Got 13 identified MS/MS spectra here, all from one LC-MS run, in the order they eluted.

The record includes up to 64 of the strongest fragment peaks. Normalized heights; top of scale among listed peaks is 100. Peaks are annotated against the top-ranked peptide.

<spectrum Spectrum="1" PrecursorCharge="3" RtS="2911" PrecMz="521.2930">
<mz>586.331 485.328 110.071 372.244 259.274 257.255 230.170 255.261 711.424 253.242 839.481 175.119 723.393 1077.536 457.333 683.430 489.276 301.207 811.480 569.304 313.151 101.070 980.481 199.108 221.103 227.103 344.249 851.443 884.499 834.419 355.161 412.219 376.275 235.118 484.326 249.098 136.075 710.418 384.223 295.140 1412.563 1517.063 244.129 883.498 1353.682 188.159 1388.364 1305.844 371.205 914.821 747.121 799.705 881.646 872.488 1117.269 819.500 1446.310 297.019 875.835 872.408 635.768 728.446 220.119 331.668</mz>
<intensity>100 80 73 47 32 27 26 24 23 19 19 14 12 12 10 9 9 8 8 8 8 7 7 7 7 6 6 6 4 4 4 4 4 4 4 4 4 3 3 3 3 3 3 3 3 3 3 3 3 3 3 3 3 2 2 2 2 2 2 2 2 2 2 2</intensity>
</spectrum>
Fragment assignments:
y(1) +R: 175.119
y(4) +TNV: 489.276
y(5) +P: 586.331
y(6) +H: 723.393
y(7) +Q: 851.443
y(8) +E: 980.481
y(9) +P: 1077.536
b(1) +(+229.16)-A: 301.207
b(2) +A: 372.244
b(3) +I: 485.328
b(5) +PE: 711.424
b(6) +Q: 839.481
y(3)-NH3: 371.205
y(5)-NH3: 569.304
y(7)-NH3: 834.419
a(2): 344.249
a(3): 457.333
a(5): 683.430
int. PT: 199.108
int. PE: 227.103
int. HP: 235.118
int. PTN-H2O: 295.140
int. PTN: 313.151
int. PEQ: 355.161
int. PTNV: 412.219
immonium Q: 101.070
immonium H: 110.071
cleaved tag: 230.170
Peptide call: (+229.16)-AAIPEQHPTNVR
Confidence in the match: firm

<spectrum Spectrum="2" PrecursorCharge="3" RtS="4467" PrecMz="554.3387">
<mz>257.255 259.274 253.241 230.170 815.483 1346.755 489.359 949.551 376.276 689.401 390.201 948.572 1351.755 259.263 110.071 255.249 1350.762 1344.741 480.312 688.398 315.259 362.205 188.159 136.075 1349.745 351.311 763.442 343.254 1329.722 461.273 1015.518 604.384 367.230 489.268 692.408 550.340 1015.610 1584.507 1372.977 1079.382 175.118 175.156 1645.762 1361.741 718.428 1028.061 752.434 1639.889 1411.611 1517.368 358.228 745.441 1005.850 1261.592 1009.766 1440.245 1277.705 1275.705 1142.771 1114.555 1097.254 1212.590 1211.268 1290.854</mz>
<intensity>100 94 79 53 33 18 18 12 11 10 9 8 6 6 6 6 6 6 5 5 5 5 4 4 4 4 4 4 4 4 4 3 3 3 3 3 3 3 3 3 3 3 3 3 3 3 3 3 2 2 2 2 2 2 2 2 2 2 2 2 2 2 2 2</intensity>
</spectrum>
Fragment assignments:
y(1) +K(+229.16): 376.276
y(2) +L: 489.359
y(3) +D: 604.384
y(4) +N: 718.428
y(5) +P: 815.483
b(1) +(+229.16)-C(+57.02): 390.201
b(2) +V: 489.268
a(1): 362.205
a(2): 461.273
cleaved tag: 230.170
Peptide call: (+229.16)-C(+57.02)VK(+229.16)PNDLK(+229.16)
Confidence in the match: good

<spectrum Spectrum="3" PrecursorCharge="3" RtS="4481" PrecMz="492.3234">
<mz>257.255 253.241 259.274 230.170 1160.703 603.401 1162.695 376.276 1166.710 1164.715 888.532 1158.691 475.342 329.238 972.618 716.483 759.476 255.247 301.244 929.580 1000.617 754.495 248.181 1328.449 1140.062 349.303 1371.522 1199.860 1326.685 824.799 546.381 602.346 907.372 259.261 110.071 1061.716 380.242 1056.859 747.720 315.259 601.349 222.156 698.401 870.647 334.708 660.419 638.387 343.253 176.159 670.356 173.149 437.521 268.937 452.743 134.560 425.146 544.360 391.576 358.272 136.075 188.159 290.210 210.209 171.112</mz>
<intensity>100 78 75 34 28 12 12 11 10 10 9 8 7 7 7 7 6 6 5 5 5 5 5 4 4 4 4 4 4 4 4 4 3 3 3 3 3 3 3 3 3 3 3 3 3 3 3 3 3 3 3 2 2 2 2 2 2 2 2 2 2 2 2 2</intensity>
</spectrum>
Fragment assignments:
y(1) +K(+229.16): 376.276
y(2) +V: 475.342
y(3) +A: 546.381
y(4) +G: 603.401
y(5) +L: 716.483
y(7) +GD: 888.532
b(3) +(+229.16)-K(+229.16)GD: 759.476
b(3)++: 380.242
b(5) +LG: 929.580
b(6) +A: 1000.617
a(6): 972.618
cleaved tag: 230.170
Peptide call: (+229.16)-K(+229.16)GDLGAVK(+229.16)
Confidence in the match: good

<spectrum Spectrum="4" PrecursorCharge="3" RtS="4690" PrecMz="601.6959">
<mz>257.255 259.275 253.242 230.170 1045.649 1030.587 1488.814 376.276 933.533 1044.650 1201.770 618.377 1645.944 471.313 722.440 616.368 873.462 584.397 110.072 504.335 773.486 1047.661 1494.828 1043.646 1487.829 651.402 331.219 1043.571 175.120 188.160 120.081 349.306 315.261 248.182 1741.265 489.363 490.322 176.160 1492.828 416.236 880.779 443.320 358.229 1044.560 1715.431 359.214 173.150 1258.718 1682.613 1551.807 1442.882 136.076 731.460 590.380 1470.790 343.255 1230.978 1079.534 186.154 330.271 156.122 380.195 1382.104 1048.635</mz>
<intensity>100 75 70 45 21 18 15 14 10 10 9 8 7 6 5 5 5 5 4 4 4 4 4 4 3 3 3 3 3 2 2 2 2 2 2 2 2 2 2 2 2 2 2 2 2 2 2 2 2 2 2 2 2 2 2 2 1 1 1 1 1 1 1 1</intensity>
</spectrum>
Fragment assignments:
y(1) +K(+229.16): 376.276
y(2) +Q: 504.335
y(3) +F: 651.402
y(4) +A: 722.440
y(6) +PN: 933.533
y(7) +P: 1030.587
b(1) +(+229.16)-E: 359.214
b(2) +G: 416.236
b(3) +K(+229.16): 773.486
a(1): 331.219
immonium F: 120.081
cleaved tag: 230.170
Peptide call: (+229.16)-EGK(+229.16)PPNAFQK(+229.16)
Confidence in the match: good

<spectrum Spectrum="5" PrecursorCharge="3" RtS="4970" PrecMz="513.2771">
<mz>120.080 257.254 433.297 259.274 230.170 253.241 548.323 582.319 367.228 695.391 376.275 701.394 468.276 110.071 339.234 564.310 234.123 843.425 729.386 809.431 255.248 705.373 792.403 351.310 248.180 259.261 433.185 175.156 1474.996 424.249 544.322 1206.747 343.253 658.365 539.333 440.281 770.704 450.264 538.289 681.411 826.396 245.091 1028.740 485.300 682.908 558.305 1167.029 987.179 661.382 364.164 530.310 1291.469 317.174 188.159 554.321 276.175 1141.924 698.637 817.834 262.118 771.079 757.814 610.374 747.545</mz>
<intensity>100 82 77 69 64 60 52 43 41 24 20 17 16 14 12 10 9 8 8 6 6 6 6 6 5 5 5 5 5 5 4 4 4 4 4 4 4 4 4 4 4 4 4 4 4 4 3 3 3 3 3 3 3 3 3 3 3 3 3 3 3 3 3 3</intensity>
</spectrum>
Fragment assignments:
y(1) +K(+229.16): 376.275
y(2) +G: 433.297
y(3) +D: 548.323
y(4) +F: 695.391
y(5) +N: 809.431
b(1) +(+229.16)-H: 367.228
b(2) +T: 468.276
b(3) +N: 582.319
b(4) +F: 729.386
b(5) +N: 843.425
y(3)-H2O: 530.310
y(5)-NH3: 792.403
b(2)-H2O: 450.264
b(3)-H2O: 564.310
b(5)-NH3: 826.396
a(1): 339.234
a(2): 440.281
a(3): 554.321
a(4): 701.394
int. NF-CO: 234.123
int. NF: 262.118
immonium H: 110.071
immonium F: 120.080
cleaved tag: 230.170
Peptide call: (+229.16)-HTNFNFDGK(+229.16)
Confidence in the match: firm

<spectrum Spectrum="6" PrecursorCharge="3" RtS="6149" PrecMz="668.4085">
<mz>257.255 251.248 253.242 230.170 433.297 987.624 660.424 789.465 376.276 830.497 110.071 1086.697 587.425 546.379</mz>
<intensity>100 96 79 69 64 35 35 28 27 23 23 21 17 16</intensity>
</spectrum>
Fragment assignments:
y(1) +K(+229.16): 376.276
y(2) +G: 433.297
y(3) +I: 546.379
y(4) +N: 660.424
y(5) +E: 789.465
b(1) +(+229.16)-K(+229.16): 587.425
b(5): 987.624
b(6) +V: 1086.697
cleaved tag: 230.170
Peptide call: (+229.16)-K(+229.16)ALTDVQENIGK(+229.16)
Confidence in the match: firm

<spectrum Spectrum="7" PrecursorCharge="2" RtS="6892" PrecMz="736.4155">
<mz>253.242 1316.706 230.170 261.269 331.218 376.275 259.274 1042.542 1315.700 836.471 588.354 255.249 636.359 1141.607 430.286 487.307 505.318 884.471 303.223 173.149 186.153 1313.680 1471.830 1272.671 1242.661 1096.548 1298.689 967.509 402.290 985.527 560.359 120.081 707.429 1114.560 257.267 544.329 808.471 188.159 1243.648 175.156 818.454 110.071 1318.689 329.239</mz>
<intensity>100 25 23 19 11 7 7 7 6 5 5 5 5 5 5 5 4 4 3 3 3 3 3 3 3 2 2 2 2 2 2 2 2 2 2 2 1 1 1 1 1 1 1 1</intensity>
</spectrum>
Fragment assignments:
y(1) +K(+229.16): 376.275
y(2) +E: 505.318
y(3) +M: 636.359
y(5) +FT: 884.471
y(6) +T: 985.527
y(7) +G: 1042.542
y(8) +V: 1141.607
b(1) +(+229.16)-T: 331.218
b(2) +V: 430.286
b(3) +G: 487.307
b(4) +T: 588.354
b(6) +FT: 836.471
b(7) +M: 967.509
b(8) +E: 1096.548
b(6)-H2O: 818.454
a(1): 303.223
a(2): 402.290
a(4): 560.359
a(6): 808.471
precursor: 1471.830
immonium F: 120.081
cleaved tag: 230.170
Peptide call: (+229.16)-TVGTFTMEK(+229.16)
Confidence in the match: firm

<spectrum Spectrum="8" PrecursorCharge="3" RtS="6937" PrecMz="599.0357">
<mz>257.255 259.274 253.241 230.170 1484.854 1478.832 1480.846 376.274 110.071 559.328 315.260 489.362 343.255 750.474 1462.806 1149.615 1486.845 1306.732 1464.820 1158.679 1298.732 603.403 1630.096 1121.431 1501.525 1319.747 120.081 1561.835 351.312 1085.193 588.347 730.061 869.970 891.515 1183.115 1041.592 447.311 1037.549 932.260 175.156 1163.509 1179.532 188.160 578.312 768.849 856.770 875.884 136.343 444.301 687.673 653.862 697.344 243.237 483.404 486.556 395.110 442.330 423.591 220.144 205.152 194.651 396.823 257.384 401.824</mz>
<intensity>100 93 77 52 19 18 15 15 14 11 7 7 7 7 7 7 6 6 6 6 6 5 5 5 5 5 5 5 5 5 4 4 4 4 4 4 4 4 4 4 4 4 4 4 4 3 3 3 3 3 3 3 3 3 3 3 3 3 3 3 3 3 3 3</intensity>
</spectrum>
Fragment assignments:
y(1) +K(+229.16): 376.274
y(2) +I: 489.362
y(3) +N: 603.403
y(4) +F: 750.474
b(1) +(+229.16)-I: 343.255
b(2) +T: 444.301
b(3) +D: 559.328
b(7): 1306.732
b(7)++: 653.862
b(6)-NH3++: 588.347
a(1): 315.260
immonium F: 120.081
cleaved tag: 230.170
Peptide call: (+229.16)-ITDK(+229.16)EFNIK(+229.16)
Confidence in the match: good

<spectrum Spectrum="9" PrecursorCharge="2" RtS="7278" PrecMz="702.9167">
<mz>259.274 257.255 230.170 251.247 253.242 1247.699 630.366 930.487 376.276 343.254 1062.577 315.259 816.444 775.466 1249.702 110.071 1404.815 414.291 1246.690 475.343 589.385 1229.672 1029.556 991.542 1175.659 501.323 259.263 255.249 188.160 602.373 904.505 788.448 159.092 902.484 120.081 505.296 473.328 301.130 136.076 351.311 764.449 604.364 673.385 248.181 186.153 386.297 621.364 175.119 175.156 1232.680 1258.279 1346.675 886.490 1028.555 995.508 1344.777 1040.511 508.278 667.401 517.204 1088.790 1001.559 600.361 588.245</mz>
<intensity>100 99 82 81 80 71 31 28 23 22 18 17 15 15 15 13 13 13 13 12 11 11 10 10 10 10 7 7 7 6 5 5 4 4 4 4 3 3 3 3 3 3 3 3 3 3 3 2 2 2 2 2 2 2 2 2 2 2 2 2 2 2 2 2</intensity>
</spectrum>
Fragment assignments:
y(1) +K(+229.16): 376.276
y(2) +V: 475.343
y(3) +N: 589.385
y(4) +W: 775.466
y(5) +E: 904.505
y(6) +S: 991.542
y(7) +A: 1062.577
b(1) +(+229.16)-L: 343.254
b(2) +A: 414.291
b(3) +S: 501.323
b(4) +E: 630.366
b(5) +W: 816.444
b(6) +N: 930.487
b(7) +V: 1029.556
y(5)-H2O: 886.490
a(1): 315.259
a(2): 386.297
a(3): 473.328
a(4): 602.373
a(5): 788.448
a(7): 1001.559
precursor: 1404.815
int. SEWN: 517.204
immonium W: 159.092
cleaved tag: 230.170
Peptide call: (+229.16)-LASEWNVK(+229.16)
Confidence in the match: firm

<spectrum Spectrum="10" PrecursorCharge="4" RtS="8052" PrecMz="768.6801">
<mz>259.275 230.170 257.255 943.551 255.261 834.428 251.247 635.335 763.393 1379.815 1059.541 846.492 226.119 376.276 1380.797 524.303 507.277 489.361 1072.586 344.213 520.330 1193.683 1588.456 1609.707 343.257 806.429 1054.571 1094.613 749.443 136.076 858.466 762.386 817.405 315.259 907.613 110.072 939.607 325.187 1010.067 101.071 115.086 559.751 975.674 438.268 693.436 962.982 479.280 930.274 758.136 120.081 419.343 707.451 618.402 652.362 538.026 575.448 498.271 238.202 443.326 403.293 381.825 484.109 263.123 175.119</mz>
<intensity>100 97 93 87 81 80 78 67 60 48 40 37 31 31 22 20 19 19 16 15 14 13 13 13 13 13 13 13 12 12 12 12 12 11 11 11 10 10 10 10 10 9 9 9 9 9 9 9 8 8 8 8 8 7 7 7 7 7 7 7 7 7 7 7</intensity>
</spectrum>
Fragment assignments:
y(1) +K(+229.16): 376.276
y(2) +L: 489.361
y(3) +E: 618.402
y(4) +M: 749.443
y(5) +P: 846.492
y(6) +P: 943.551
y(7) +E: 1072.586
b(1) +(+229.16)-N: 344.213
b(2) +Y: 507.277
b(3) +Q: 635.335
b(4) +Q: 763.393
b(5) +A: 834.428
b(7) +PQ: 1059.541
y(7)-H2O: 1054.571
b(5)-NH3: 817.405
a(2): 479.280
int. PQV: 325.187
int. PQVL: 438.268
immonium Q: 101.071
immonium H: 110.072
immonium F: 120.081
immonium Y: 136.076
cleaved tag: 230.170
Peptide call: (+229.16)-NYQQAPQVLFSHK(+229.16)EPPMELK(+229.16)
Confidence in the match: firm

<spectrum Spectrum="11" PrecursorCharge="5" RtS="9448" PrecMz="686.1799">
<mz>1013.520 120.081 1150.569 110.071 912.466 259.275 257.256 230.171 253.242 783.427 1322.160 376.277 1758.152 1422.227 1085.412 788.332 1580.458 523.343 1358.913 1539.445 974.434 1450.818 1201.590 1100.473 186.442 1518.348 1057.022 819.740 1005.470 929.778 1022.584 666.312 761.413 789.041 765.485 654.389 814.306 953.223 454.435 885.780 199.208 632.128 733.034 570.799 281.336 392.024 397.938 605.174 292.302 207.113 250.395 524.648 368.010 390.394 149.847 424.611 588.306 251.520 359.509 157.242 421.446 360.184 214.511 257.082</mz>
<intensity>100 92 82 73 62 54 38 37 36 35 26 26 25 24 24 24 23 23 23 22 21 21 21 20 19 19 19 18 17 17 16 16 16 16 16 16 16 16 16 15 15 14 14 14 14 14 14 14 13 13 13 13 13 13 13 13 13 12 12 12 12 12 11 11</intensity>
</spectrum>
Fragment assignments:
y(1) +K(+229.16): 376.277
y(2) +F: 523.343
y(3) +M: 654.389
y(4) +E: 783.427
y(5) +E: 912.466
y(6) +T: 1013.520
y(7) +H: 1150.569
immonium H: 110.071
immonium F: 120.081
cleaved tag: 230.171
Peptide call: (+229.16)-RK(+229.16)PVEGYDISFLVTNVHTEEMFK(+229.16)
Confidence in the match: good

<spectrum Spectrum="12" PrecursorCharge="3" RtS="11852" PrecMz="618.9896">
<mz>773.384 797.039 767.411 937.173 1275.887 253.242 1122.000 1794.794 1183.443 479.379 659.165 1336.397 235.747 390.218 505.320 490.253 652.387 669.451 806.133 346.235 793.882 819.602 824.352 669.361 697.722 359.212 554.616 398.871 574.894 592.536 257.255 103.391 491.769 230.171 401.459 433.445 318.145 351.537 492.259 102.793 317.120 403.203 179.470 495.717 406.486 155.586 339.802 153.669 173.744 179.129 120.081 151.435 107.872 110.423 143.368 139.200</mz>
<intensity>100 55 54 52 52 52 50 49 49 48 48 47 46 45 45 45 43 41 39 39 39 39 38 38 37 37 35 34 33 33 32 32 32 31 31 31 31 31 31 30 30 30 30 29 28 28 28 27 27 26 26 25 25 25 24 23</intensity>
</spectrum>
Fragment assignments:
y(2) +EK(+229.16): 505.320
y(3) +F: 652.387
y(4) +D: 767.411
b(1) +(+229.16)-E: 359.212
b(2) +M: 490.253
b(4) +PW: 773.384
immonium F: 120.081
cleaved tag: 230.171
Peptide call: (+229.16)-EMPWLAMDFEK(+229.16)
Confidence in the match: firm

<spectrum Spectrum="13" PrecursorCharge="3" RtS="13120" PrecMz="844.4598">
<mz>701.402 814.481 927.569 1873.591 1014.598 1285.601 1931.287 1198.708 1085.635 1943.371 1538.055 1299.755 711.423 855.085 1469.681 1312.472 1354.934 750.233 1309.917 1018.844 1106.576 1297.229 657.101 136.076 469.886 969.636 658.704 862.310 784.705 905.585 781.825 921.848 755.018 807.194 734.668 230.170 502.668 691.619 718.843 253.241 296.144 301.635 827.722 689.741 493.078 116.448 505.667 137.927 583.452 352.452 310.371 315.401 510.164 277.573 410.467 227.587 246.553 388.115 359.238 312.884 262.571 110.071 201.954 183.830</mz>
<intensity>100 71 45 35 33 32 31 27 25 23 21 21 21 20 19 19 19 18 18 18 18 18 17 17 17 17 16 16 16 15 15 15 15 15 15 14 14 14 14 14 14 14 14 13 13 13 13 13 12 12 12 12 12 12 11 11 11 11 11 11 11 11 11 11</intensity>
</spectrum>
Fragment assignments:
y(4): 711.423
b(4): 701.402
b(5) +L: 814.481
b(6) +I: 927.569
b(7) +S: 1014.598
b(8) +A: 1085.635
b(9) +I: 1198.708
b(10) +T: 1299.755
immonium Y: 136.076
cleaved tag: 230.170
Peptide call: (+229.16)-LTEQLISAITGGDYEAYTK(+229.16)
Confidence in the match: good

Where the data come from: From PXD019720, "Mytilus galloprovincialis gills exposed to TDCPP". The sample originates from Mytilus galloprovincialis. Experimental condition: run type: fraction series; material: gills; mixed conditions: control, solvent control (acetone) and TDCPP 10 µg/L at 7 and 28 days; extract: high pH reversed-phase peptide fraction; fraction: fraction 6. Digestion enzyme: trypsin. Instrument of acquisition: LTQ Orbitrap Elite.